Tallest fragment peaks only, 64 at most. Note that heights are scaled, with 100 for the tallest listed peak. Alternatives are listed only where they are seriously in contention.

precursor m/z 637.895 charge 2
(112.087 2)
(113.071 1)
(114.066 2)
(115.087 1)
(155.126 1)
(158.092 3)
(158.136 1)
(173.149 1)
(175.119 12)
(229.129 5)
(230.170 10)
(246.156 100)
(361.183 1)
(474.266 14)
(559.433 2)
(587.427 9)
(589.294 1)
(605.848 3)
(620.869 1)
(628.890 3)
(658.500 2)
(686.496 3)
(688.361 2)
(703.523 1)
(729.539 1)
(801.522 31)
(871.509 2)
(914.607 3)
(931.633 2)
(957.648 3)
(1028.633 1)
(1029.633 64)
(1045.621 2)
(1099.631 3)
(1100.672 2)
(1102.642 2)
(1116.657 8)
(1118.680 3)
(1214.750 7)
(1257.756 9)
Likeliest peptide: [TMT6plex]-K[TMT6plex]VDLDAR
Assignment confidence: 99%
Lower-ranked matches: none in contention
Modifications: a TMT 6/10/11-plex tag on the N-terminus and a TMT 6/10/11-plex tag on K1; Calculated monoisotopic mass: 1273.7760 Da; Bonds covered: 6 of 6; Source protein: Small ribosomal subunit protein uS3 (rpsC, P66552); Position in protein: 107-113; Organism: Staphylococcus aureus; Observed mass: 1273.775 Da; Order not fixed by the main ion series: none
Fragment annotation: 246.156 y2; 1029.633 b5; 801.522 b3; 474.266 y4; 175.119 y1; 230.170 tag ion; 587.427 b1; 229.129 y2-NH3; 686.496 b2; 628.890 precursor-H2O^2; 914.607 b4; 158.092 y1-NH3; 559.433 a1; 112.087 Imm-R-NH3; 1100.672 b6; 658.500 a2; 688.361 y6; 589.294 y5; 361.183 y3

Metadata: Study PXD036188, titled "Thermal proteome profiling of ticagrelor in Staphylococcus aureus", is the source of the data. The sample is from Staphylococcus aureus. Digest: trypsin. Instrument | Q Exactive.